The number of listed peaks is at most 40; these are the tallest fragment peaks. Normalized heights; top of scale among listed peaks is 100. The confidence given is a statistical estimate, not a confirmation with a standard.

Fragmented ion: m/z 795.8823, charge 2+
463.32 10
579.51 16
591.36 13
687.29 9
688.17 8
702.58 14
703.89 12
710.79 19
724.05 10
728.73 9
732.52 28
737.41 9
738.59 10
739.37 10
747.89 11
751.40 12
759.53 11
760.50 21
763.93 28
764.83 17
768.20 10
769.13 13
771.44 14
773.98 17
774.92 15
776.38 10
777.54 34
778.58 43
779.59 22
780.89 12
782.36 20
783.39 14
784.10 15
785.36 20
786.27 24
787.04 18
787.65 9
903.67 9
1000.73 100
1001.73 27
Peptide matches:
- AVYEQPPQVQEM[+15.9949]R (98%)
Mods: oxidation on M12
Molecular formula: C68H107N19O23S
Precursor error: -0.5 ppm
Share of listed intensity explained: 30%
Assigned peaks: {"y4": 579.51, "y7 +PQV": 903.67, "y8 +P": 1000.73, "y12++": 760.50, "b4": 463.32, "b5 +Q": 591.36, "b7 +PP": 785.36, "y8 isotope": 1001.73}

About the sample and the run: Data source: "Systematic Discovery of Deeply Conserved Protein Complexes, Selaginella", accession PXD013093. Sampled organism(s): Selaginella moellendorffii. Conditions of this sample: run type: fraction series; material: green tissue; extract: native protein extract, size exclusion chromatography; fraction: SEC fraction 05. Enzyme: trypsin. Mass spectrometer used: Orbitrap Fusion Lumos. MS2 resolution: low (0.5 m/z tolerance).